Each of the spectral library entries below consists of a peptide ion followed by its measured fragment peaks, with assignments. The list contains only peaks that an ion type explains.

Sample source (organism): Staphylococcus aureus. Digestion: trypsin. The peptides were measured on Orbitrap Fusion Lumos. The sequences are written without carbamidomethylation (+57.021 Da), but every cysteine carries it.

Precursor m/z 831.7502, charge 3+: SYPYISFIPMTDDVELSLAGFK
mass_to_charge 120.081 I 22 label immonium F,
mass_to_charge 129.102 I 6 label y1-H2O,
mass_to_charge 130.086 I 4 label y1-NH3,
mass_to_charge 136.075 I 12 label immonium Y,
mass_to_charge 147.112 I 12 label y1,
mass_to_charge 173.128 I 7 label IS-CO internal,
mass_to_charge 183.113 I 4 label IS-H2O internal,
mass_to_charge 201.105 I 19 label PM-CO internal,
mass_to_charge 201.123 I 8 label IS internal,
mass_to_charge 211.144 I 4 label IP internal,
mass_to_charge 215.139 I 7 label EL-CO internal,
mass_to_charge 217.081 I 5 label TD internal,
mass_to_charge 223.107 I 41 label a2,
mass_to_charge 229.100 I 16 label PM internal,
mass_to_charge 233.128 I 20 label YP-CO internal,
mass_to_charge 235.107 I 7 label SF internal,
mass_to_charge 242.150 I 3 label LAG internal,
mass_to_charge 243.134 I 10 label EL internal,
mass_to_charge 251.103 I 8 label b2,
mass_to_charge 261.123 I 35 label YP internal,
mass_to_charge 294.181 I 4 label y2,
mass_to_charge 330.146 I 10 label b3-H2O,
mass_to_charge 332.108 I 6 label TDD internal,
mass_to_charge 348.157 I 7 label b3,
mass_to_charge 351.203 I 22 label y3,
mass_to_charge 374.207 I 25 label PYI internal,
mass_to_charge 422.239 I 27 label y4,
mass_to_charge 443.229 I 13 label IPMT internal,
mass_to_charge 445.176 I 13 label PMTD internal,
mass_to_charge 461.240 I 11 label PYIS internal,
mass_to_charge 493.207 I 8 label b4-H2O,
mass_to_charge 535.319 I 13 label y5,
mass_to_charge 560.203 I 35 label PMTDD internal,
mass_to_charge 606.299 I 10 label b5-H2O,
mass_to_charge 608.307 I 27 label PYISF internal,
mass_to_charge 622.355 I 50 label y6,
mass_to_charge 721.392 I 28 label PYISFI internal,
mass_to_charge 735.440 I 47 label y7,
mass_to_charge 840.396 I 10 label b7-H2O,
mass_to_charge 846.469 I 7 label y8-H2O,
mass_to_charge 864.482 I 80 label y8,
mass_to_charge 953.478 I 5 label b8-H2O,
mass_to_charge 963.548 I 30 label y9,
mass_to_charge 1078.572 I 20 label y10,
mass_to_charge 1193.602 I 21 label y11,
mass_to_charge 1294.650 I 92 label y12,
mass_to_charge 1425.700 I 22 label y13,
mass_to_charge 1504.738 I 36 label y14-H2O,
mass_to_charge 1522.746 I 100 label y14
Conf.: confident, 98%

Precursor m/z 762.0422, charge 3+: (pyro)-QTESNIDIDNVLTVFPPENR
mass_to_charge 120.081 I 7 label immonium F,
mass_to_charge 173.128 I 4 label TV-CO internal,
mass_to_charge 175.119 I 4 label y1,
mass_to_charge 183.112 I 2 label TV-H2O internal,
mass_to_charge 184.070 I 1 label SN-H2O internal,
mass_to_charge 185.091 I 2 label a2,
mass_to_charge 195.077 I 2 label b2-H2O,
mass_to_charge 197.127 I 2 label LT-H2O internal,
mass_to_charge 199.071 I 3 label ES-H2O internal,
mass_to_charge 201.123 I 5 label TV internal,
mass_to_charge 202.081 I 2 label SN internal,
mass_to_charge 213.087 I 6 label b2,
mass_to_charge 213.161 I 1 label VL internal,
mass_to_charge 215.139 I 3 label LT internal,
mass_to_charge 217.082 I 3 label ES internal,
mass_to_charge 227.103 I 2 label PE internal,
mass_to_charge 229.118 I 4 label ID internal,
mass_to_charge 230.076 I 2 label DN internal,
mass_to_charge 289.162 I 8 label y2,
mass_to_charge 314.135 I 3 label a3,
mass_to_charge 324.119 I 7 label b3-H2O,
mass_to_charge 329.146 I 5 label DNV internal,
mass_to_charge 342.129 I 10 label b3,
mass_to_charge 411.149 I 2 label b4-H2O,
mass_to_charge 429.161 I 5 label b4,
mass_to_charge 430.194 I 2 label SNID internal,
mass_to_charge 442.228 I 3 label IDNV internal,
mass_to_charge 458.189 I 5 label DIDN internal,
mass_to_charge 515.257 I 17 label y4,
mass_to_charge 525.194 I 10 label b5-H2O,
mass_to_charge 526.178 I 2 label b5-NH3,
mass_to_charge 543.204 I 6 label b5,
mass_to_charge 595.283 I 9 label y5-NH3,
mass_to_charge 612.310 I 100 label y5,
mass_to_charge 638.276 I 2 label b6-H2O,
mass_to_charge 656.288 I 25 label b6,
mass_to_charge 742.351 I 3 label y6-NH3,
mass_to_charge 754.287 I 6 label b7-NH3,
mass_to_charge 759.377 I 67 label y6,
mass_to_charge 771.319 I 3 label b7,
mass_to_charge 858.446 I 24 label y7,
mass_to_charge 959.493 I 55 label y8,
mass_to_charge 1072.574 I 31 label y9,
mass_to_charge 1212.544 I 14 label b11
Conf.: confident, 99%

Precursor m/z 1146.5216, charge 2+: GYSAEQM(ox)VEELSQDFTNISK
mass_to_charge 129.102 I 5 label y1-H2O,
mass_to_charge 136.076 I 7 label immonium Y,
mass_to_charge 147.113 I 6 label y1,
mass_to_charge 159.076 I 7 label SA internal,
mass_to_charge 193.097 I 11 label a2,
mass_to_charge 216.098 I 7 label SQ internal,
mass_to_charge 216.134 I 5 label y2-H2O,
mass_to_charge 221.092 I 11 label b2,
mass_to_charge 234.145 I 34 label y2,
mass_to_charge 240.098 I 5 label EQ-H2O internal,
mass_to_charge 247.110 I 5 label M(ox)V internal,
mass_to_charge 258.108 I 7 label EQ internal,
mass_to_charge 276.101 I 7 label QM(ox) internal,
mass_to_charge 288.119 I 8 label SAE internal,
mass_to_charge 290.114 I 27 label b3-H2O,
mass_to_charge 308.124 I 18 label b3,
mass_to_charge 329.146 I 6 label AEQ internal,
mass_to_charge 331.126 I 8 label SQD internal,
mass_to_charge 347.230 I 12 label y3,
mass_to_charge 361.151 I 15 label b4-H2O,
mass_to_charge 379.161 I 5 label b4,
mass_to_charge 387.134 I 19 label EQM(ox)-H2O internal,
mass_to_charge 405.145 I 6 label EQM(ox) internal,
mass_to_charge 416.178 I 5 label SAEQ internal,
mass_to_charge 461.273 I 27 label y4,
mass_to_charge 476.182 I 5 label AEQM(ox) internal,
mass_to_charge 478.194 I 7 label SQDF internal,
mass_to_charge 480.209 I 7 label a5,
mass_to_charge 490.194 I 10 label b5-H2O,
mass_to_charge 505.200 I 6 label M(ox)VEE internal,
mass_to_charge 508.205 I 9 label b5,
mass_to_charge 562.321 I 36 label y5,
mass_to_charge 636.265 I 6 label b6,
mass_to_charge 709.389 I 43 label y6,
mass_to_charge 765.296 I 7 label b7-H2O,
mass_to_charge 783.305 I 12 label b7,
mass_to_charge 818.367 I 6 label b8-CH4SO,
mass_to_charge 824.417 I 36 label y7,
mass_to_charge 864.358 I 7 label b8-H2O,
mass_to_charge 882.375 I 6 label b8,
mass_to_charge 935.445 I 15 label y8-NH3,
mass_to_charge 947.414 I 7 label b9-CH4SO,
mass_to_charge 952.473 I 23 label y8,
mass_to_charge 1011.414 I 6 label b9,
mass_to_charge 1039.507 I 95 label y9,
mass_to_charge 1076.455 I 6 label b10-CH4SO,
mass_to_charge 1135.567 I 5 label y10-NH3,
mass_to_charge 1152.590 I 54 label y10,
mass_to_charge 1263.618 I 6 label y11-H2O,
mass_to_charge 1264.611 I 6 label y11-NH3,
mass_to_charge 1281.631 I 57 label y11,
mass_to_charge 1392.659 I 25 label y12-H2O,
mass_to_charge 1410.674 I 100 label y12,
mass_to_charge 1509.746 I 58 label y13,
mass_to_charge 1592.775 I 35 label y14-CH4SO,
mass_to_charge 1656.777 I 20 label y14,
mass_to_charge 1720.838 I 9 label y15-CH4SO,
mass_to_charge 1766.833 I 10 label y15-H2O,
mass_to_charge 1767.800 I 7 label y15-NH3
Conf.: confident, 99%